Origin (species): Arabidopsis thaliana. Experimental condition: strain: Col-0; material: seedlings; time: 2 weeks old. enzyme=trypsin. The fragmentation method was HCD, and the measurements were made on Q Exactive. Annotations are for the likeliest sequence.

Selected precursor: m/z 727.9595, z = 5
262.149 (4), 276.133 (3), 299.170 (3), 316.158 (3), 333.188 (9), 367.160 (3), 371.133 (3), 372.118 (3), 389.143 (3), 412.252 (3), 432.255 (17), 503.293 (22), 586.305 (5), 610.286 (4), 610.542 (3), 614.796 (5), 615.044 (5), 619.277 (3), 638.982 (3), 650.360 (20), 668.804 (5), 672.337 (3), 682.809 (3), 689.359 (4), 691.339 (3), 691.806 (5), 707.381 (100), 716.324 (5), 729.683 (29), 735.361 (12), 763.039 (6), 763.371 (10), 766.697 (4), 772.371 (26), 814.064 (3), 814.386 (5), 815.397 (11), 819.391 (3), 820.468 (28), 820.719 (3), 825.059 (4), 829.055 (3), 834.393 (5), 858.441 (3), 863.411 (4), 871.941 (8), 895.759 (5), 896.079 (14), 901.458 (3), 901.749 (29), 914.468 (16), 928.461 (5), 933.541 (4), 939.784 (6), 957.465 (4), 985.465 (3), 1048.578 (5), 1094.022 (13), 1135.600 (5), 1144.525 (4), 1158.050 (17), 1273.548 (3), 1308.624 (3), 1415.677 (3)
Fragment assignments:
y2+: 262.149
y3+: 333.188
y4+: 432.255
y5+: 503.293
y6+: 650.360
y7+: 707.381
y8+: 820.468
y9+: 933.541
y10+: 1048.578
y11+: 1135.600
b6+: 716.324
b7+: 815.397
b8+: 914.468
b10++: 586.305
b15++: 871.941
b17++: 957.465
b18+++: 672.337
b19+++: 691.339
b20++: 1094.022
b20+++: 729.683
b21++: 1158.050
b21+++: 772.371
b22+++: 834.393
b23+++: 863.411
b24+++: 901.749
y3-NH3+: 316.158
internal GFA: 276.133
internal WSD-H2O: 371.133
internal WSD: 389.143
Best candidate: SEQRSQVVKEGYTIHGNTGDQWSDLLGFAVASR
P(correct): 99%
Mods: none | Molecular formula: C157H243N47O53 | Monoisotopic mass: 3634.7764 Da | Mass error: -4.2 ppm | Backbone bonds with an ion: 20 of 32 | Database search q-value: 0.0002